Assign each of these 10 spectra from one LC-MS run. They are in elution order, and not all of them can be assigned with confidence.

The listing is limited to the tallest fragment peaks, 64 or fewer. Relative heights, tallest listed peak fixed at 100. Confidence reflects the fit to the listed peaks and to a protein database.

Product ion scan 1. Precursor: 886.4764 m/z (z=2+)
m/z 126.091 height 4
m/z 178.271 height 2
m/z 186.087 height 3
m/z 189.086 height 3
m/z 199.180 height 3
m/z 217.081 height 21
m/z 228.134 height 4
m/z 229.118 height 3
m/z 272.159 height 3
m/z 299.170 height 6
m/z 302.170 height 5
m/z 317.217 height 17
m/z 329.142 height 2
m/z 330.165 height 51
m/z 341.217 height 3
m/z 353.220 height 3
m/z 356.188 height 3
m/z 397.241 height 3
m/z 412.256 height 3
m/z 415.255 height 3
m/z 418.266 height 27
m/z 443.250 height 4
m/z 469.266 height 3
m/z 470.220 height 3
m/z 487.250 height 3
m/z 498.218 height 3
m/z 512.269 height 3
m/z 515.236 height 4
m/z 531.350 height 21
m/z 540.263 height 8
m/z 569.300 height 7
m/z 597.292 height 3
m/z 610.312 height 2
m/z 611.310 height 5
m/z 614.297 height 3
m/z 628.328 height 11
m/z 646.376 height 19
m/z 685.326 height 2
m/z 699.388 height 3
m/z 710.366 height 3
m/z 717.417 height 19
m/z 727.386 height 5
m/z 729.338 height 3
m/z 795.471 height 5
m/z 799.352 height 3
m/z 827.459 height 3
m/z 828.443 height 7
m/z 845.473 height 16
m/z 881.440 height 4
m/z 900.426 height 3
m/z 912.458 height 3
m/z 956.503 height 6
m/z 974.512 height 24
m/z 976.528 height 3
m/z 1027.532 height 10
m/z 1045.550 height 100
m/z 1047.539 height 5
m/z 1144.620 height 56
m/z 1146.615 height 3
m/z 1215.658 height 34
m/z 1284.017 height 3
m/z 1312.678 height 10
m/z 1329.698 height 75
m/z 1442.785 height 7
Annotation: y2 +K[Acetyl]K at 317.217, y3 +T at 418.266, y4 +L at 531.350, y5 +D at 646.376, y6 +A at 717.417, y7 +Q at 845.473, y8 +E at 974.512, y9 +A at 1045.550, y10 +V at 1144.620, y11 +A at 1215.658, y12 +N at 1329.698, y13 +I at 1442.785, b2 +TD at 217.081, b3 +L at 330.165, b4 +I at 443.250, b6 +NA at 628.328, y7-H2O at 827.459, y7-NH3 at 828.443, y8-H2O at 956.503, y9-H2O at 1027.532, y12-NH3 at 1312.678, b5-NH3 at 540.263, b7-NH3 at 710.366, a2 at 189.086, a3 at 302.170, a4 at 415.255, int. NA at 186.087, int. IN at 228.134, int. DL at 229.118, int. TK[Acetyl] at 272.159, int. INA at 299.170, int. LIN at 341.217, int. LINA at 412.256, Imm-K(ac)-NH3 at 126.091
Match: TDLINAVAEQADLTK[Acetyl]K
Probability: 90%
Mods: acetylation on K15
From protein: DNA-binding protein HU (hup, Q99U17)
Organism: Staphylococcus aureus
Residues the ladder does not order: T1-D2, K15-K16

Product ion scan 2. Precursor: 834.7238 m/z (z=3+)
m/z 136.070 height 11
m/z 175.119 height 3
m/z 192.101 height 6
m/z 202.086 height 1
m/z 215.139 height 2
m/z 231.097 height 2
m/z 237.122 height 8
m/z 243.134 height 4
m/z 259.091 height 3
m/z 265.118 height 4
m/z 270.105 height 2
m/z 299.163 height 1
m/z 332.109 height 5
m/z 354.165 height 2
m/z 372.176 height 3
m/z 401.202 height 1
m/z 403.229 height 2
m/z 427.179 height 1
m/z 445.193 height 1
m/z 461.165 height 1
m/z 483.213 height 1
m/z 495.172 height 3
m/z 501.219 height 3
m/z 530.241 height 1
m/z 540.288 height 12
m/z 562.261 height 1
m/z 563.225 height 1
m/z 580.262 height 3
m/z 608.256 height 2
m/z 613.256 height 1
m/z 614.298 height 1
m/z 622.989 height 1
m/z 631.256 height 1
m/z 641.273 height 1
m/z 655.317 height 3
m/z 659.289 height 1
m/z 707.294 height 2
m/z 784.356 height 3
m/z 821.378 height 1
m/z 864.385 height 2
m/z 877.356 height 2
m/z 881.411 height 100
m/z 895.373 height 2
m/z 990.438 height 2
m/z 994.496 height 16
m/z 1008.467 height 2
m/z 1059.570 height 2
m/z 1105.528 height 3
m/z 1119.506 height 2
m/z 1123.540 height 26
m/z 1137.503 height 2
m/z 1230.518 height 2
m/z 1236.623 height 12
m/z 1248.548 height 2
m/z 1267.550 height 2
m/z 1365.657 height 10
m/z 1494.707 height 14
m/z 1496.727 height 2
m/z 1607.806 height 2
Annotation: y1 +R at 175.119, y3 +LD at 403.229, y4 +H at 540.288, y5 +D at 655.317, y6 +E at 784.356, y7 +P at 881.411, y8 +I at 994.496, y9 +E at 1123.540, y10 +I at 1236.623, y11 +E at 1365.657, y12 +E at 1494.707, y13 +I at 1607.806, b2 +YT at 265.118, b4 +N[Deamidated]D at 495.172, b5 +L at 608.256, b8 +GTE at 895.373, b10 +IE at 1137.503, y7-NH3 at 864.385, y9-H2O at 1105.528, b8-H2O at 877.356, b9-H2O at 990.438, a2 at 237.122, a5 at 580.262, int. EI-CO at 215.139, int. TE at 231.097, int. EI at 243.134, int. EE at 259.091, int. TN[Deamidated]D at 332.109, int. EIE-H2O at 354.165, int. EIE at 372.176, int. LGTE at 401.202, int. TN[Deamidated]DL at 445.193, int. EIEE at 501.219
Match: YTN[Deamidated]DLGTEIEEIEIPEDHLDR
Probability: 95%
Mods: deamidation on N3
Residues the ladder does not order: Y1-T2, N3-D4, G6-E8, L19-D20

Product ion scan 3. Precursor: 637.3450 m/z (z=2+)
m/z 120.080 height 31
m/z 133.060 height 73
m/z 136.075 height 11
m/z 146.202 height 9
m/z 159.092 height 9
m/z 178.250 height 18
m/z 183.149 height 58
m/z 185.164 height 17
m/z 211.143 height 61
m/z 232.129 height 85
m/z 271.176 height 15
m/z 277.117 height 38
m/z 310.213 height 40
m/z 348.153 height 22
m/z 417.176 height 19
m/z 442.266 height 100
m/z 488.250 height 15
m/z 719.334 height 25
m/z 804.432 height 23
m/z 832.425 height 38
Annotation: y1 +N at 133.060, y2 +V at 232.129, y4 +PI at 442.266, b2 +FE at 277.117, b3 +A at 348.153, b8 at 719.334, b9 +I at 832.425, b4-H2O at 417.176, int. IP-CO at 183.149, int. IP at 211.143, int. PIV at 310.213, Imm-F at 120.080
Match: FEASVAGGIPIVN
Probability: 99%
Mods: none
Residues the ladder does not order: F1-E2, S4-G8, P10-I11

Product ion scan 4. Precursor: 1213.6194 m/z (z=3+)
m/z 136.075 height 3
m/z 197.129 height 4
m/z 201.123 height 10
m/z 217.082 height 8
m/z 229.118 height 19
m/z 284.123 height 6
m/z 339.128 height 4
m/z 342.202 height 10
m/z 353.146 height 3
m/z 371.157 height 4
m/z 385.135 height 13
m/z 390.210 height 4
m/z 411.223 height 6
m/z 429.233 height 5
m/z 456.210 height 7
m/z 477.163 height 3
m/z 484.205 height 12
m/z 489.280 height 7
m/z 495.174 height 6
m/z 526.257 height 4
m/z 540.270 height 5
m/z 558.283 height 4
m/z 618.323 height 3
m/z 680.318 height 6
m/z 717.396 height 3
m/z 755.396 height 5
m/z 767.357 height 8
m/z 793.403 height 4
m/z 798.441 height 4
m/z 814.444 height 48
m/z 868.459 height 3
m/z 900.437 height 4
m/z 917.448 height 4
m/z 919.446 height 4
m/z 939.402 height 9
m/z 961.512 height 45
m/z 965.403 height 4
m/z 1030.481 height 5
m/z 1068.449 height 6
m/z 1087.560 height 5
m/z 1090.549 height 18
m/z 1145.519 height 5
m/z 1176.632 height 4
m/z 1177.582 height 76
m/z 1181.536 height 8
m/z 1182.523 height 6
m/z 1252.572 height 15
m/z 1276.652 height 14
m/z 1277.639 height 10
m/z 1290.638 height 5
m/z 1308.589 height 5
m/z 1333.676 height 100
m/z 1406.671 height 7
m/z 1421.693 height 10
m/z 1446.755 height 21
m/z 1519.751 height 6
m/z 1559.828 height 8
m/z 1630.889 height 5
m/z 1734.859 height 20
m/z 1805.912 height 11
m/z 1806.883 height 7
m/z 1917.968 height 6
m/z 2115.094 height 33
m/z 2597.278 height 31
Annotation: y3 +NTR at 390.210, y4 +V at 489.280, y5 +E at 618.323, y6 +V at 717.396, y7 +P at 814.444, y8 +F at 961.512, y9 +E at 1090.549, y10 +S at 1177.582, y11 +V at 1276.652, y12 +G at 1333.676, y13 +L at 1446.755, y14 +L at 1559.828, y15 +A at 1630.889, b10 at 1030.481, b11 +D at 1145.519, b12 +Y at 1308.589, b13 +I at 1421.693, b6-H2O at 526.257, int. PV at 197.129, int. IS at 201.123, int. SE at 217.082, int. ID at 229.118, Imm-Y at 136.075
Match: GSQSAINQMIDYISP[Oxidation]EGSIALLGVSEFPVEVNTR isolated at M+1
Probability: 75%
Lower-ranked matches: GSQSAINQM[Oxidation]IDYISPEGSIALLGVSEFPVEVNTR isolated at M+1 (10%)

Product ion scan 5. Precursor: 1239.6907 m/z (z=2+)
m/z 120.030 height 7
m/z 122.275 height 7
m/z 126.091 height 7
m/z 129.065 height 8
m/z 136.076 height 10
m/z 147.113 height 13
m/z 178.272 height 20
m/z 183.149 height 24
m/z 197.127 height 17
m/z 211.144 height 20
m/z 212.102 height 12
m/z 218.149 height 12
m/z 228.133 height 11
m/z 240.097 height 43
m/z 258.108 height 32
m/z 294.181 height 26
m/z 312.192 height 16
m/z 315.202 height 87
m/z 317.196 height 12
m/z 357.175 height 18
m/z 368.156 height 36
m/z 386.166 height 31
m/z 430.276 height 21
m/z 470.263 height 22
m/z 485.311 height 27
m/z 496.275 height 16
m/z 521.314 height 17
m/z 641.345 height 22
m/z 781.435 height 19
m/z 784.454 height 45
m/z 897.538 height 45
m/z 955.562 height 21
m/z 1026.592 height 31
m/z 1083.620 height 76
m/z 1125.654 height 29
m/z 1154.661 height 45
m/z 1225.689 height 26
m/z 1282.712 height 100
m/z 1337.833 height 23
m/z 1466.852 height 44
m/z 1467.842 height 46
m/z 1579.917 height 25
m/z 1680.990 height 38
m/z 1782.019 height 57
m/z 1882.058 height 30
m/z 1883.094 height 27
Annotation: y1 +K at 147.113, y2 +A at 218.149, y3 +P at 315.202, y5 +GI at 485.311, y7 +K[Acetyl]E at 784.454, y8 +I at 897.538, y10 +DI at 1125.654, y13 +ELV at 1466.852, y14 +L at 1579.917, y15 +T at 1680.990, y16 +T at 1782.019, y17 +T at 1883.094, b2 +EQ at 258.108, b3 +Q at 386.166, b2-H2O at 240.097, b3-H2O at 368.156, int. PI-CO at 183.149, int. PI at 211.144, int. PIT-H2O at 294.181, int. PIT at 312.192, int. K[Acetyl]EG at 357.175, int. IK[Acetyl]EG at 470.263, Imm-K(ac)-NH3 at 126.091
Match: EQQPITTTLELVDIIK[Acetyl]EGIPAK
Probability: 90%
Mods: acetylation on K16
From protein: Ribosomal RNA small subunit methyltransferase H (rsmH, P60485)
Organism: Staphylococcus aureus
Residues the ladder does not order: E1-Q2, P4-I5, E10-V12, D13-I14, K16-E17, G18-I19

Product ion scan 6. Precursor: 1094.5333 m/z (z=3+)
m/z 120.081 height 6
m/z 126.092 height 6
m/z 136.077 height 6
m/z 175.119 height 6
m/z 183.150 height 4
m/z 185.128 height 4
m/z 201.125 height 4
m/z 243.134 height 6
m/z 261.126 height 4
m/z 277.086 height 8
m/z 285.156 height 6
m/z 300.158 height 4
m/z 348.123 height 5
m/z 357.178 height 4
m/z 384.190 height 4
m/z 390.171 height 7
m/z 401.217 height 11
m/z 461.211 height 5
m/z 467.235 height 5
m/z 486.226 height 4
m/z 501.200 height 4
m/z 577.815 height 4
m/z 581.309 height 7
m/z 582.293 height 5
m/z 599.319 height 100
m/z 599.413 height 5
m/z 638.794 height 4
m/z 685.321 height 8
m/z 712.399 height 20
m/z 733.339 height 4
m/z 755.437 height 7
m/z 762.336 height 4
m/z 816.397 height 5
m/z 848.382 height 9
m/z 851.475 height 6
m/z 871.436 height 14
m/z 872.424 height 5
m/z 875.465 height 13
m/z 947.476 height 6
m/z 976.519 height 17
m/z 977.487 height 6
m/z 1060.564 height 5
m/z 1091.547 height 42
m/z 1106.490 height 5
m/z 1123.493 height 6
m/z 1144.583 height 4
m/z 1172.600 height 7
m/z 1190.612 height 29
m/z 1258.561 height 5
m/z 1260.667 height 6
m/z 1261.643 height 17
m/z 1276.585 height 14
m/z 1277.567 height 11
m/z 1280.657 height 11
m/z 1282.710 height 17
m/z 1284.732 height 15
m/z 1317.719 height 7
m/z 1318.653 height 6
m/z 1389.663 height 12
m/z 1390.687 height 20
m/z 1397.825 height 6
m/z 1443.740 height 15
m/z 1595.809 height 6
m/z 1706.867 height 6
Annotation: y1 +R at 175.119, y3 +PE at 401.217, y5 +PT at 599.319, y5(2+) at 300.158, y6 +I at 712.399, y7 +Y at 875.465, y8 +T at 976.519, y9 +D at 1091.547, y10 +V at 1190.612, y11 +A at 1261.643, y12 +E at 1390.687, b2 +AL at 185.128, b5 +EGD at 486.226, b7 +AQ at 685.321, b8 +Y at 848.382, b10 +EE at 1106.490, b11 +K[Acetyl] at 1276.585, b11(2+) at 638.794, b12 +I at 1389.663, b14(2+) +LE at 816.397, y3-NH3 at 384.190, y5-H2O at 581.309, y5-NH3 at 582.293, y10-H2O at 1172.600, y19-NH3(2+) at 1144.583, b11-H2O at 1258.561, int. LE at 243.134, int. LM[Oxidation] at 261.126, int. M[Oxidation]E at 277.086, int. M[Oxidation]EA at 348.123, int. ELM[Oxidation] at 390.171, int. LM[Oxidation]EA at 461.211, Imm-K(ac)-NH3 at 126.092, Imm-Y at 136.077
Match: ALEGDAQYEEK[Acetyl]ILELM[Oxidation]EAVDTYIPTPER
Probability: 90%
Mods: acetylation on K11 and oxidation on M16
From protein: Elongation factor Tu (tuf, P64028)
Organism: Staphylococcus aureus
Residues the ladder does not order: A1-L2, E3-D5, A6-Q7, L13-E14, L15-M16, P24-T25, P26-E27

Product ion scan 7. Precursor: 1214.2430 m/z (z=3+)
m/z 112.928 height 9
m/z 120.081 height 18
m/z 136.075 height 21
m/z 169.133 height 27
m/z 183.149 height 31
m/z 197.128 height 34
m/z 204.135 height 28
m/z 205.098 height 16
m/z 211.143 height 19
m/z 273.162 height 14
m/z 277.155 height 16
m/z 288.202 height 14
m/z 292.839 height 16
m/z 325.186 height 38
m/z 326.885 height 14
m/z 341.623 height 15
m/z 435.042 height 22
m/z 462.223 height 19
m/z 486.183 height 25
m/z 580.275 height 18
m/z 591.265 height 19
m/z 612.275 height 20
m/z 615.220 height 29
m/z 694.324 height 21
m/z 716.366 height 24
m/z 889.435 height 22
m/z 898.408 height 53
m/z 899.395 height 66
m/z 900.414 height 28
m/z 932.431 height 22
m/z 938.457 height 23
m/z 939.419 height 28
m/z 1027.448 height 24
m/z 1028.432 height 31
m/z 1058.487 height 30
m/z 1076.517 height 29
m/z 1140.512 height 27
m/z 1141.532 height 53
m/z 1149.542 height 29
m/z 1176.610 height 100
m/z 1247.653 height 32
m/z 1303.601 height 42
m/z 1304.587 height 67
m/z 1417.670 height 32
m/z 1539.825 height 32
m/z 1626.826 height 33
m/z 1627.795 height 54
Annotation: y2 +GK at 204.135, y5 +FDN at 580.275, y8 +GFN[Deamidated] at 899.395, y9 +E at 1028.432, y10 +L at 1141.532, y11 +Y at 1304.587, y12 +L at 1417.670, y14 +PI at 1627.795, b8 at 889.435, b9-NH3 at 1058.487, int. PVQ at 325.186, int. PDGTD at 486.183, Imm-F at 120.081, Imm-Y at 136.075
Match: LEGFNSLQWPVQPDGTDEPILYLEGFN[Deamidated]FDNGK
Probability: 40%

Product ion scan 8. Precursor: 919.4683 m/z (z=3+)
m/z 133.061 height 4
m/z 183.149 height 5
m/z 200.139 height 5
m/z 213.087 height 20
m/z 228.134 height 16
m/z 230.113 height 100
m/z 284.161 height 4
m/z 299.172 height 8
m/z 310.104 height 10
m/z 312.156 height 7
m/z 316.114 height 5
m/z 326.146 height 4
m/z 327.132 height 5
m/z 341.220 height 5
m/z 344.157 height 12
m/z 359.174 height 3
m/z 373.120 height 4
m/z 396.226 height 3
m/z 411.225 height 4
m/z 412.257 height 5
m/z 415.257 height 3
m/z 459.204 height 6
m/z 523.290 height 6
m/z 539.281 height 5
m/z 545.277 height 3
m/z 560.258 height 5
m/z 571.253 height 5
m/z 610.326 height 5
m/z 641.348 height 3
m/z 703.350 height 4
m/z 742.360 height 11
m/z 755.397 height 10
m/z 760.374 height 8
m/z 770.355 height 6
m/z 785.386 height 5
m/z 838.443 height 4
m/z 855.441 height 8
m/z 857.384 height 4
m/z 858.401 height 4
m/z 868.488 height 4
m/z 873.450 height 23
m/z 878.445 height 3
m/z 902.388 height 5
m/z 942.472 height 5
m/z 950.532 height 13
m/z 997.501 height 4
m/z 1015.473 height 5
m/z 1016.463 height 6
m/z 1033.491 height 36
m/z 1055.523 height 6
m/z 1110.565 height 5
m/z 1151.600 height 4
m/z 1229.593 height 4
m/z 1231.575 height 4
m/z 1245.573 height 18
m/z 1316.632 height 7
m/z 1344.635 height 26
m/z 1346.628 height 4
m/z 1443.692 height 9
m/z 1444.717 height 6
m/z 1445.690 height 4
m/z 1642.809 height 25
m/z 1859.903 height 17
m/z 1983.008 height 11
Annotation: y15(2+) at 942.472, b3 +H[Oxidation]TA at 326.146, b5 +PH at 560.258, b7 +VT at 760.374, b8 +L at 873.450, b7-H2O at 742.360, b8-H2O at 855.441
Match: H[Oxidation]TAPHVTLMDEIDVQALWDHRKK
Probability: 35%

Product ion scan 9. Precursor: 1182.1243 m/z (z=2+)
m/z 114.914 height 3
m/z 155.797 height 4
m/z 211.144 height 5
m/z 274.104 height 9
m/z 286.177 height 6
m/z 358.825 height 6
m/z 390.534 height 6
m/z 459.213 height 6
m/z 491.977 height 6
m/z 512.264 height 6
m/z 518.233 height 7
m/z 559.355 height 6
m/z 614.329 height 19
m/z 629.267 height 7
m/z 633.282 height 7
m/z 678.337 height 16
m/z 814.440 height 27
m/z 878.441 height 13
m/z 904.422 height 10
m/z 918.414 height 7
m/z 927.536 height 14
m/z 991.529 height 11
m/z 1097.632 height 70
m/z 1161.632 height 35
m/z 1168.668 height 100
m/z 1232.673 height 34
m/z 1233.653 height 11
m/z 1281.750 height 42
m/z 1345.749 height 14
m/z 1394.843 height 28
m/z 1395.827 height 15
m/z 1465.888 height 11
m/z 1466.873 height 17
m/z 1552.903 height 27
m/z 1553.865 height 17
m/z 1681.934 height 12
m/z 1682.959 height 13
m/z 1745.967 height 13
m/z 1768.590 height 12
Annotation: y6 at 678.337, y8 +SI at 878.441, y9 +I at 991.529, y11 +GL at 1161.632, y12 +A at 1232.673, y13 +I at 1345.749, y17 at 1745.967, b9 at 904.422, y6-CH4SO at 614.329, y8-CH4SO at 814.440, y9-CH4SO at 927.536, y11-CH4SO at 1097.632, y12-CH4SO at 1168.668, y14-CH4SO at 1394.843, y15-CH4SO at 1465.888, int. SGE at 274.104
Match: VSGEMLESALIAGLISIGAEVM[Oxidation]R isolated at M+1
Probability: 90%
Mods: oxidation on M22
From protein: Phosphoglucosamine mutase (glmM, P65704)
Organism: Staphylococcus aureus
Residues the ladder does not order: V1-L6, E7-A9, G13-L14, S16-I17, G18-R23

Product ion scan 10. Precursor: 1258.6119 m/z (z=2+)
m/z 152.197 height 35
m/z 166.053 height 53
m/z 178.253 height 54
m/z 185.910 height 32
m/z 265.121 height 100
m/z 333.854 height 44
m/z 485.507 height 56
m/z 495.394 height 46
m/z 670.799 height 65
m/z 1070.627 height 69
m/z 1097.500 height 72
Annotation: y1 +M[Oxidation] at 166.053, y2 +V at 265.121, b9 at 1097.500
Match: FFETENVETLLTLTGAEAGDLVM[Oxidation]
Probability: 60%

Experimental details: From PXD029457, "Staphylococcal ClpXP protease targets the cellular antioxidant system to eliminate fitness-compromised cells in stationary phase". The specimen is from Staphylococcus aureus. Protease for the digest: trypsin. Instrument | Orbitrap Fusion Lumos.